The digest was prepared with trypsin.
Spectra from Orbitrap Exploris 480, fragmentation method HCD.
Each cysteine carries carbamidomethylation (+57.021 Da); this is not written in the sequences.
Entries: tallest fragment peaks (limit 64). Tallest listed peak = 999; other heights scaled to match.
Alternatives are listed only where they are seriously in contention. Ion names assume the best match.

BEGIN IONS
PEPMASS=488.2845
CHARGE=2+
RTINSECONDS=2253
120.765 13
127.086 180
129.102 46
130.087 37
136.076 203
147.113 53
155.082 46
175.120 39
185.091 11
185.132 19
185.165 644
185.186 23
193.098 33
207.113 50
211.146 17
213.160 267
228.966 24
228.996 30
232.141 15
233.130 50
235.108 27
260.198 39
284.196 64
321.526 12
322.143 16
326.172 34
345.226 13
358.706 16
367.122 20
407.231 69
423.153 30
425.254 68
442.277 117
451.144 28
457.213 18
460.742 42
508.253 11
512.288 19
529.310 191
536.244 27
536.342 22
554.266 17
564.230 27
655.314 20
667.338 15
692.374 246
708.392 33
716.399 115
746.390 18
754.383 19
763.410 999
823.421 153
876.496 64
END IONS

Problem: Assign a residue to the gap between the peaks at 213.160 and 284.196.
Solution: A residue mass of 71.037, that of alanine (A), matches the observed gap of 71.036.

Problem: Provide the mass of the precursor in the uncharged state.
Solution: 974.554 Da. Working: subtract the proton mass 1.00728 from the m/z, then multiply by 2.

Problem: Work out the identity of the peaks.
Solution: Y immonium = 136.076, y1+ = 175.120, int(SP) = 185.091, a2+ = 185.165, int(AY-CO) = 207.113, int(PL) = 211.146, b2+ = 213.160, y2+ = 232.141, int(AY) = 235.108, b3+ = 284.196, y3+ = 345.226, y4-NH3+ = 425.254, y4+ = 442.277, y5-NH3+ = 512.288, y5+ = 529.310, y6+ = 692.374, y7-NH3+ = 746.390, y7+ = 763.410, y8+ = 876.496

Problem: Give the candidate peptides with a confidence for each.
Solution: VIAYSPLGR
How sure: confident, 99%

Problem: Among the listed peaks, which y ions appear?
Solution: y1, y2, y3, y4, y5, y6, y7 and y8.

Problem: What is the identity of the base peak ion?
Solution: m/z 763.410 is y7+: the last 7 residues (AYSPLGR), charge 1+.

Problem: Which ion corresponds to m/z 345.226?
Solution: The peak at m/z 345.226 is y3+: the last 3 residues (LGR), charge 1+.

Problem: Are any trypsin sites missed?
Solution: No site was missed.